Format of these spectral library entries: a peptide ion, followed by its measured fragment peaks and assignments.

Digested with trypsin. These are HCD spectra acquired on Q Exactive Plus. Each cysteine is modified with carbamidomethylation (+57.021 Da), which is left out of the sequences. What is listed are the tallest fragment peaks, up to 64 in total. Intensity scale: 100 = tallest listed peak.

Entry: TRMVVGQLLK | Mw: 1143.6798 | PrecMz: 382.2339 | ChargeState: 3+
# Product m/z,relative abundance (%),ion
84.045,10,imm(Q-NH3)
84.081,54,imm(K-NH3)
86.097,100,imm(L/I)
87.055,4,
97.665,3,
101.071,6,imm(Q)
101.107,3,imm(K)
102.055,4,
104.053,15,imm(M)
110.071,12,
112.087,4,imm(R-NH3)
115.087,4,
120.081,39,
129.065,3,
129.102,46,y1-H2O
130.065,3,
130.086,19,y1-NH3
136.075,19,
143.118,4,
147.112,31,y1
157.133,3,
159.076,4,
159.091,8,
169.060,4,
173.128,9,
175.087,3,
175.118,11,
185.164,4,
186.087,24,internal-GQ
195.100,5,b3(2+)
199.180,4,
201.123,5,
206.110,4,
226.154,4,
230.637,9,
235.119,8,
241.128,12,b2-NH3
242.186,3,y2-H2O
244.165,10,
254.161,8,
256.159,6,
258.155,21,b2
260.196,16,y2
285.155,5,internal-VGQ
288.202,5,
299.170,19,internal-GQL
318.870,11,
361.200,7,a3
373.279,7,y3
389.195,25,b3
413.756,7,
416.299,6,
429.277,3,
439.206,4,
460.269,24,a4
477.802,4,
484.314,4,y4-NH3
488.263,45,b4
524.287,3,
558.359,27,y5
565.332,4,
591.365,3,
616.374,3,
657.428,6,y6
$$$$
Confidence: 99%

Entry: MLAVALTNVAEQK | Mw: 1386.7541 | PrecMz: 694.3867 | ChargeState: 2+
# Product m/z,relative abundance (%),ion
97.663,9,
101.071,22,imm(Q)
102.055,22,imm(E)
104.053,23,imm(M)
110.071,49,
115.086,12,
120.080,65,
129.065,9,
129.102,100,y1-H2O
130.086,40,y1-NH3
136.075,91,
143.117,30,internal-AV-CO
145.097,12,
147.112,61,y1
155.081,13,
157.133,21,internal-LA-CO
159.076,12,
159.091,12,
169.096,10,
171.112,28,internal-AV
173.091,22,internal-AE-CO
173.127,14,
175.118,19,
185.128,22,internal-LA
185.164,13,
186.122,12,
187.070,9,
187.107,16,
187.143,12,internal-LT-CO
197.128,10,internal-LT-H2O
199.179,13,
201.087,11,internal-AE
201.122,22,
204.133,12,
213.158,8,
215.138,15,internal-LT
216.096,8,internal-TN
217.080,9,
217.136,91,a2
226.117,9,
242.149,16,internal-AVA
245.131,76,b2
258.142,12,y2-NH3
260.195,9,
275.170,12,y2
284.194,9,internal-LAV
316.168,91,b3
386.203,15,y3-H2O
387.201,15,
404.212,11,y3
415.238,8,b4
475.248,27,y4
574.322,9,y5
575.317,10,
688.373,18,
689.358,9,
743.401,10,
789.404,42,y7
860.517,11,
902.489,38,y8
973.528,59,y9
1015.506,10,
1072.601,17,y10
1143.635,23,y11
$$$$
Confidence: 99%

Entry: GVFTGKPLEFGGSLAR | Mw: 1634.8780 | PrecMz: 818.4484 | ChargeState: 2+
# Product m/z,relative abundance (%),ion
116.278,4,
116.287,3,
120.073,3,
120.082,28,imm(F)
129.093,4,
129.104,37,a2
130.088,5,
136.077,12,
143.120,2,
147.115,8,
157.099,4,b2
159.078,2,
169.099,3,
171.115,2,
173.131,3,
175.121,6,y1
183.151,6,
185.167,2,
186.126,16,
187.146,3,
189.087,3,
201.126,5,
211.143,4,internal-PL
215.142,4,
217.084,7,
221.131,5,
226.121,3,
231.112,3,
249.126,6,
259.143,3,
283.143,3,
287.170,11,internal-TGK
297.154,4,
304.164,8,b3
315.169,2,
346.122,5,
405.211,7,b4
416.226,5,
434.237,6,a5
444.219,5,b5-H2O
462.232,3,b5
518.269,3,
523.782,3,y10(2+)
560.314,4,y6
588.333,2,
616.347,3,y12(2+)
633.295,3,
666.866,3,y13(2+)
707.379,11,y7
740.398,5,y14(2+)
787.422,5,
796.373,4,
809.417,4,
809.932,3,parent-NH3(2+)
836.422,6,y8
949.505,4,y9
1023.472,5,
1028.534,2,
1029.532,3,y10-NH3
1046.556,100,y10
1174.653,4,y11
1193.594,4,
1231.673,10,y12
1332.723,5,y13
$$$$
Confidence: 99%

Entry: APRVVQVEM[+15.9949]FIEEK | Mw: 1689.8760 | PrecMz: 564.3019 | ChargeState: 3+
# Product m/z,relative abundance (%),ion
120.081,32,imm(F)
129.102,35,y1-H2O
130.086,14,y1-NH3
136.075,15,
143.117,11,
147.112,22,y1
157.133,9,
171.112,7,
171.149,5,
173.128,5,
175.118,12,
185.128,9,
185.164,37,
201.123,9,
204.134,7,
213.159,33,
215.102,8,
217.081,6,
233.164,9,
245.075,7,
248.173,9,
258.144,11,y2-H2O
270.683,7,
276.154,12,y2
284.196,31,
326.200,11,b6(2+)
353.223,7,
369.286,6,
387.186,17,y3-H2O
390.198,7,internal-FIE
397.280,9,
405.196,9,y3
406.141,5,
424.261,7,b4
447.217,16,
495.340,6,a5
518.257,22,
523.334,27,b5
580.357,5,internal-PRVVQ
609.358,18,
623.399,6,a6
631.338,27,
651.392,52,b6
665.349,20,y5
673.363,6,
673.878,33,
705.408,8,
713.395,7,
722.468,11,a7
730.405,35,
732.288,7,
738.399,30,
748.385,12,y6-CH4SO
750.467,12,b7
787.401,15,
795.912,100,
812.382,12,y6
843.490,15,
859.412,7,
877.435,12,
879.502,9,b8
914.527,28,
932.493,6,
941.422,10,y7
$$$$
Confidence: 99%

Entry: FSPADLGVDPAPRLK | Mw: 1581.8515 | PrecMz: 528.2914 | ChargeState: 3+
# Product m/z,relative abundance (%),ion
110.071,21,
115.086,6,
120.080,100,imm(F)
129.102,60,y1-H2O
130.064,6,
130.086,20,y1-NH3
136.075,29,
141.102,23,internal-PA-CO
143.117,19,internal-LG-CO
147.112,28,y1
155.081,6,
157.096,6,internal-GV
157.133,9,
159.090,14,
162.090,14,
169.096,21,internal-PA
169.133,9,
171.112,11,internal-LG
173.128,7,
175.118,12,
183.148,5,
185.091,4,internal-SP
185.128,7,
185.164,10,
187.107,6,
187.143,7,
197.128,6,
199.179,18,
201.122,15,internal-DL-CO
207.112,43,a2
213.159,5,
215.138,9,
227.174,7,
229.116,7,internal-DL
235.106,14,b2
244.164,8,
284.122,41,internal-PAD
286.137,6,internal-DLG
341.222,29,y6(2+)
369.213,8,
385.208,6,internal-DLGV
397.205,8,internal-PADL
407.227,5,
443.273,6,
454.226,16,internal-PADLG
464.247,5,
513.349,43,y4
525.304,5,
547.298,5,
553.360,7,
584.386,12,y5
587.314,5,
589.303,5,
626.358,4,y12(2+)
668.321,23,
674.879,6,y13(2+)
678.389,27,
681.437,94,y6
689.420,7,
728.363,5,
734.927,7,
796.470,11,y7
813.445,8,
952.551,14,y9
$$$$
Confidence: 99%